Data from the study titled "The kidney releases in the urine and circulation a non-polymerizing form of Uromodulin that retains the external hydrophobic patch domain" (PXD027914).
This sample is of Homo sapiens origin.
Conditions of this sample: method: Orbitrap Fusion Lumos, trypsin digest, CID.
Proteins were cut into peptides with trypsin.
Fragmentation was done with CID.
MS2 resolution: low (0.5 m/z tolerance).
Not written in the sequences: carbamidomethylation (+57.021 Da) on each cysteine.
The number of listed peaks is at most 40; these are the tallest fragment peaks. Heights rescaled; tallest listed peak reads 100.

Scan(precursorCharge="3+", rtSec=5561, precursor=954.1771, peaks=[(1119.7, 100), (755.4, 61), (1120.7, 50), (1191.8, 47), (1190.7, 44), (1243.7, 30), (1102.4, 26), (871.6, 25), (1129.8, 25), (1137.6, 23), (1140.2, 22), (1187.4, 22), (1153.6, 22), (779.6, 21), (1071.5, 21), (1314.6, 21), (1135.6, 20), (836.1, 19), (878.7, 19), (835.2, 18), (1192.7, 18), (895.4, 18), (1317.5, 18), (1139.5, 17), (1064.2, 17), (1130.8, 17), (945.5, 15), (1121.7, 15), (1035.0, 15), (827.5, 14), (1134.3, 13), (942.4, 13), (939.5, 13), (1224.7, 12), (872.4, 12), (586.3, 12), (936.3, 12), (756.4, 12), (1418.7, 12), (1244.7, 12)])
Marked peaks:
- 1119.7: y_10
- 1120.7: y_10 isotope
- 1190.7: y_11
- 1243.7: y_23²⁺ or b_11
- 871.6: b_16²⁺
- 1129.8: y_21²⁺
- 1187.4: y_22²⁺
- 779.6: b_14²⁺
- 1071.5: b_9
- 1314.6: b_12
- 836.1: b_15²⁺
- 878.7: y_24³⁺
- 895.4: y_17²⁺
- 1317.5: y_24²⁺
- 1134.3: b_21²⁺
- 939.5: b_8-NH3
- 586.3: b_5-NH3
- 1418.7: y_13
Best hit: NLFLN(deam)HSEN(deam)ATAKDIAPTLTLYVGKK
Assignment confidence: 65%
Other contenders: N(deam)LFLNHSEN(deam)ATAKDIAPTLTLYVGKK (prob. 15%)
Too few site-determining ions to place the modification firmly.
Precursor neutral mass: 2859.509 Da